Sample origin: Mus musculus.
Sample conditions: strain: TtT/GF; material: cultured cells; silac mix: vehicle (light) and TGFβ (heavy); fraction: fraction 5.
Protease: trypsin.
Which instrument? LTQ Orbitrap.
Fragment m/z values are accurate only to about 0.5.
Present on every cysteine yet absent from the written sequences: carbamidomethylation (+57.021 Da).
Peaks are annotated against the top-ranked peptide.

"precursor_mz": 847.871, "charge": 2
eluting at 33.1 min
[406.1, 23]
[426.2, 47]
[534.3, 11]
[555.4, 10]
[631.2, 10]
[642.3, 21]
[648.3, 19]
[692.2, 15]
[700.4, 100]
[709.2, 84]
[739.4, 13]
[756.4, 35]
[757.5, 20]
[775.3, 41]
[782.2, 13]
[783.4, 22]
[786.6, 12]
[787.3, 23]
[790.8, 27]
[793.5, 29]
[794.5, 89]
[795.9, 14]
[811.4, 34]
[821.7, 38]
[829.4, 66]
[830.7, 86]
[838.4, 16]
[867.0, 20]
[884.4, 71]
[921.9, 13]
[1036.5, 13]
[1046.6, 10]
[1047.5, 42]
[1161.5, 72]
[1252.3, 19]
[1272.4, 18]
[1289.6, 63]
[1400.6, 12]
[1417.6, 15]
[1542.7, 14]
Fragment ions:
426.2: y4
555.4: y5 +E
642.3: y6 +S
756.4: y7 +N
884.4: y8 +Q
1047.5: y9 +Y
1161.5: y10 +N
1289.6: y11 +Q
1417.6: y12 +Q
709.2: y12^2+
790.8: y13^2+ +Y
406.1: b3 +NYQ
534.3: b4 +Q
648.3: b5 +N
811.4: b6 +Y
1542.7: b13
739.4: y7-NH3
1400.6: y12-NH3
631.2: b5-NH3
1036.5: b8-NH3
783.4: a6
757.5: y7 M+1
Top candidate: NYQQNYQNSESGEK[Label:13C(6)], almost certain, 99%
Modifications: a heavy SILAC label on K14; Chemical formula: C63[13C]6H101N21O29; Calculated monoisotopic mass: 1693.7275 Da; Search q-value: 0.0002; Protein's organism: Mus musculus; Observed mass: 1693.727 Da; Residues whose order the peaks leave open: S11-E13